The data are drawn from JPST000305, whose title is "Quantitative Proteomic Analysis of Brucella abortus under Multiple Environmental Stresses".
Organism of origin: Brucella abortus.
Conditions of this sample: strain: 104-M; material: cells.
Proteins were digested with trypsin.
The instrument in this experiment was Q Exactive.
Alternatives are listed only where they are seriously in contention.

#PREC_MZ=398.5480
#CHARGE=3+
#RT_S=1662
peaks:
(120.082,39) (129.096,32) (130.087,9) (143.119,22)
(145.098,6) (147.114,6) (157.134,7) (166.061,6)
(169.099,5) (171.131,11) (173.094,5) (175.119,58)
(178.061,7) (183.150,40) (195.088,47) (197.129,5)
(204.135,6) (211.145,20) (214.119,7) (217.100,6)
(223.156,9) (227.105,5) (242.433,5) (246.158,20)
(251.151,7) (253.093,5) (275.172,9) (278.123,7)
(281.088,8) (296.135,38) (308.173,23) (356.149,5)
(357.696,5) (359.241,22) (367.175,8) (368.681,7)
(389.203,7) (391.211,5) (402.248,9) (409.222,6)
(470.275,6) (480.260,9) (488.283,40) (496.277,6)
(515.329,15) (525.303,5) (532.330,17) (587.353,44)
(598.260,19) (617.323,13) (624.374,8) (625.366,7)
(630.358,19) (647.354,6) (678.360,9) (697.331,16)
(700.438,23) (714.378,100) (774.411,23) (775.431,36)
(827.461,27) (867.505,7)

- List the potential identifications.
  #1 ATGHLPEEIAR	99%

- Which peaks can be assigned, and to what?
  a2+ 145.098, b2+ 173.094, y1+ 175.119, y2+ 246.158, int(TGH-H2O) 278.123, int(TGH) 296.135, int(GHL) 308.173, int(PEE) 356.149, y6++ 357.696, y3+ 359.241, b4+ 367.175, int(TGHL) 409.222, y4-H2O+ 470.275, b5+ 480.260, y4+ 488.283, y5+ 617.323, y6+ 714.378, y7+ 827.461

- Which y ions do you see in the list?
  y1, y2, y3, y4, y5, y6 and y7.

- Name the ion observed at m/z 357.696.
  The annotation at m/z 357.696 is y6++, which stands for the last 6 residues (PEEIAR), charge 2+.